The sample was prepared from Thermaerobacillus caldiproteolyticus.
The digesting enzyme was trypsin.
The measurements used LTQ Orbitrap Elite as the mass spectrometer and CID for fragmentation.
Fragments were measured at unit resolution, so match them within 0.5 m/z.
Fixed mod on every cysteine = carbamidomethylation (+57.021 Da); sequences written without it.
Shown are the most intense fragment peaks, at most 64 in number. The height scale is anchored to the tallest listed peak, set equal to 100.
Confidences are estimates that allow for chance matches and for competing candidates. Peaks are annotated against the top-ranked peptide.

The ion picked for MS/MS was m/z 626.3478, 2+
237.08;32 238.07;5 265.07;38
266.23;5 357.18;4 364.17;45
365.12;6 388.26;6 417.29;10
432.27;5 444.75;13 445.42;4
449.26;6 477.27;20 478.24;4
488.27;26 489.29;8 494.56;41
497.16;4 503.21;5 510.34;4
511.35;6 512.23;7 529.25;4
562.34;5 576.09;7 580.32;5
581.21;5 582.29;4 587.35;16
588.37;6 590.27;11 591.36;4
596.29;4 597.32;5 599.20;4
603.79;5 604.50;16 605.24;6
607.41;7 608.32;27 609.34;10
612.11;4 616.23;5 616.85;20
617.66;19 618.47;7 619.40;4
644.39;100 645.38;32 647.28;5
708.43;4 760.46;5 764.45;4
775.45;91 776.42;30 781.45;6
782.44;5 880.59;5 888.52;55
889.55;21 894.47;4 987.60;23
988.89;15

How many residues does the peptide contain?
Length: 11 residues.

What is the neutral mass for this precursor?
The expression (m/z − 1.00728) × 2 evaluates to 1250.681 Da.

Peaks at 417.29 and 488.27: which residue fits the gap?
Here the gap is 70.98, a match for alanine (A) with its residue mass of 71.04.

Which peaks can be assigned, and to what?
237.08	a2
265.07	b2
364.17	b3
365.12	b3 13C
388.26	y7^2+
417.29	y3
444.75	y8^2+
449.26	a4
477.27	b4
478.24	b4 13C
488.27	y4
489.29	y4 13C
494.56	y9^2+
580.32	a5
587.35	y5
588.37	y5 13C
590.27	b5-18
591.36	b5-18 13C
608.32	b5
609.34	b5 13C
644.39	y6
645.38	y6 13C
647.28	b6-18
764.45	b7
775.45	y7
776.42	y7 13C
888.52	y8
889.55	y8 13C
987.60	y9

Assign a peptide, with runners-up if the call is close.
TYVIMGVANKR
Match confidence: 0.99